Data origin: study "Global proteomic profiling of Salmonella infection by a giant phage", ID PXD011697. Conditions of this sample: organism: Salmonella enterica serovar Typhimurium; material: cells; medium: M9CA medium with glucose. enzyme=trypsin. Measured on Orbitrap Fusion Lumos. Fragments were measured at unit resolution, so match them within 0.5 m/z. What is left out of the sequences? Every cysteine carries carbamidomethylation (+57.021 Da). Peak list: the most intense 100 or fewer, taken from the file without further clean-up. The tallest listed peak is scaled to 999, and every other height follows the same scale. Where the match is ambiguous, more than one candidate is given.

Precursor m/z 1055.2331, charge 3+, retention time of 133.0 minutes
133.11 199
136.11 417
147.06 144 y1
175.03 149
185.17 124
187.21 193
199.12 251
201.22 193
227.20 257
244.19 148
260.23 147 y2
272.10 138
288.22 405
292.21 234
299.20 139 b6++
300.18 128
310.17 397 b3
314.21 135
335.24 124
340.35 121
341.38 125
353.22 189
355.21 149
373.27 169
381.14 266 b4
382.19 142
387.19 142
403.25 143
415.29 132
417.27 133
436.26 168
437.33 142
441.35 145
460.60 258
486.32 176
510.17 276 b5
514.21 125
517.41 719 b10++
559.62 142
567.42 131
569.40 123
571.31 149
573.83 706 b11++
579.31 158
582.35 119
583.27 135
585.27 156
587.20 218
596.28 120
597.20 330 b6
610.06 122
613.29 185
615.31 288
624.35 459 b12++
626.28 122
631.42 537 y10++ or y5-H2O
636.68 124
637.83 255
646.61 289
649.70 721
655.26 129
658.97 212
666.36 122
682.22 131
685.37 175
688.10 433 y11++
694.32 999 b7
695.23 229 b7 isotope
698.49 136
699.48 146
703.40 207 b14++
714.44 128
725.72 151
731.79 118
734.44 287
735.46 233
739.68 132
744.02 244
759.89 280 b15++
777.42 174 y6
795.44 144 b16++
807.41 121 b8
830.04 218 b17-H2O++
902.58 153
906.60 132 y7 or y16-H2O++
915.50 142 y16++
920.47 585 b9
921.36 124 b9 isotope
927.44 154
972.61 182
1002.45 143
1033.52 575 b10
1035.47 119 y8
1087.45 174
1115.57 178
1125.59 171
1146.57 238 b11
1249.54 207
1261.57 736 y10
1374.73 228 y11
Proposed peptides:
  GDHAESPLLLITSAIASILPEEEKQNFIK | 99%
Modifications: none
Molecular formula: C142H231N35O46
Calculated monoisotopic mass: 3162.6812 Da
Precursor error: -1.2 ppm
Share of listed intensity explained: 43%
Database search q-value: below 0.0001
Precursor neutral mass: 3162.677 Da